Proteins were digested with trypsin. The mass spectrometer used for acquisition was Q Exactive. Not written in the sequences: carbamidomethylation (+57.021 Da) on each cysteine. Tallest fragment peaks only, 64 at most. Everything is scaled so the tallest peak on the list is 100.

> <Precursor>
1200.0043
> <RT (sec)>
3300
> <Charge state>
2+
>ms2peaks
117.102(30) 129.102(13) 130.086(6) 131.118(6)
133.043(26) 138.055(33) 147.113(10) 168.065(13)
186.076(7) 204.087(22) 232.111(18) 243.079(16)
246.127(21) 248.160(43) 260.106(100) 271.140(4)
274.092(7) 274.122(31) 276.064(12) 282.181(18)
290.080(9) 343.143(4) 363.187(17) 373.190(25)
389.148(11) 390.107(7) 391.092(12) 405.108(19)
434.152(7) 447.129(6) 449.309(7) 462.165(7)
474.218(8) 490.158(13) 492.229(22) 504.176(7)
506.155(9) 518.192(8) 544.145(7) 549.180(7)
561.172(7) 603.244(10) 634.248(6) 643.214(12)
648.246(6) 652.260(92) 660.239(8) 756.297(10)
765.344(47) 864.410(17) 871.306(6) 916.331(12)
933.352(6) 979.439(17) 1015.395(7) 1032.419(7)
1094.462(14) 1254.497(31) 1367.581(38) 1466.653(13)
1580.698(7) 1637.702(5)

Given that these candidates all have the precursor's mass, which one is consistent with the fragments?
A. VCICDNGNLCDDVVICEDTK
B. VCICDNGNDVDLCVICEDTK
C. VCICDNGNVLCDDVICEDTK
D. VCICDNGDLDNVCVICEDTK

C. Matching b and y ions: 14 for A, 14 for B, 19 for C and 12 for D.

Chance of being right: 0.99
Peak labels:
y1-H2O: 129.102
y1-NH3: 130.086
imm. C(cam): 133.043
y1: 147.113
a2: 232.111
int CI-CO: 246.127
y2: 248.160
b2: 260.106
int GNV: 271.140
int CI: 274.122
int CD: 276.064
int CE: 290.080
y3: 363.187
b3: 373.190
int ICD: 389.148
int CDN: 390.107
int CDD: 391.092
int CED: 405.108
int CIC: 434.152
int CDNG: 447.129
y4-H2O: 474.218
int CDDV: 490.158
y4: 492.229
int LCDD: 504.176
int CEDT: 506.155
int ICED: 518.192
int CICD: 549.180
y5-H2O: 634.248
b5: 648.246
y5: 652.260
y6: 765.344
y7: 864.410
b8-NH3: 916.331
b8: 933.352
y8: 979.439
b9-NH3: 1015.395
b9: 1032.419
y9: 1094.462
y10: 1254.497
y11: 1367.581
y12: 1466.653
y13: 1580.698
y14: 1637.702